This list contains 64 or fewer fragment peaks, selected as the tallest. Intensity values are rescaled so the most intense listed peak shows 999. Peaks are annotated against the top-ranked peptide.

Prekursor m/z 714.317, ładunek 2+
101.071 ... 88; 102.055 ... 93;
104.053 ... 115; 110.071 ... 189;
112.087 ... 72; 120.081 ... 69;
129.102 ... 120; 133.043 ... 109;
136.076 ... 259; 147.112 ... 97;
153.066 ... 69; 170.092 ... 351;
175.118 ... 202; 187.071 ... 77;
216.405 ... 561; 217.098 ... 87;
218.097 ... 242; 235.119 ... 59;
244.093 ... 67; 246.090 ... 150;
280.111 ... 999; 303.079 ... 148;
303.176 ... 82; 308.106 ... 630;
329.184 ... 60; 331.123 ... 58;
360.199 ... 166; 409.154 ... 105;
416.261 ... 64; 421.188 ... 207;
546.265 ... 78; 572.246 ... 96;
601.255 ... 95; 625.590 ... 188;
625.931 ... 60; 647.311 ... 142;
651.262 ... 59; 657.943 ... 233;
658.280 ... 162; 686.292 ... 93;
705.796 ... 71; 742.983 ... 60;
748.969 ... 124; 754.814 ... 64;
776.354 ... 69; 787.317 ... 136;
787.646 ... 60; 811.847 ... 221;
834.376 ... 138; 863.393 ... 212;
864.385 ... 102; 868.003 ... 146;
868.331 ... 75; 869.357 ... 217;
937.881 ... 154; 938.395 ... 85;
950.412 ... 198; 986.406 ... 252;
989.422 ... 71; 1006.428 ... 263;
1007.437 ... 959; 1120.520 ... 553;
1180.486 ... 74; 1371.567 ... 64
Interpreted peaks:
175.118 y1+ +R
360.199 y3+ +AN
546.265 y5+ +AD
647.311 y6+ +T
776.354 y7+ +E
863.393 y8+ +S
950.412 y9+ +S
1007.437 y10+ +G
1120.520 y11+ +L
308.106 b2+ +C[Carbamidomethyl]F
421.188 b3+ +L
989.422 y10-H2O+
133.043 a1+
280.111 a2+
705.796 prec-NH3++
187.071 internal-AD
102.055 Imm-E
112.087 Imm-R-NH3
120.081 Imm-F
Peptide call: C[Carbamidomethyl]FLGSSETADANR
Chance of being right: 0.99
Competing matches: none
Molecular formula: C57H90N18O23S; Intensity explained: 45%; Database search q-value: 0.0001; Observed mass: 1426.619 Da; Order taken from the database: C1-F2, A9-D10, A11-N12

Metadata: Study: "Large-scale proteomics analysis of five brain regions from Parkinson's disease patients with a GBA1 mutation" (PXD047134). The sample was taken from Homo sapiens. Digestion protease: trypsin. The instrument was Q Exactive HF, and the fragmentation method was HCD.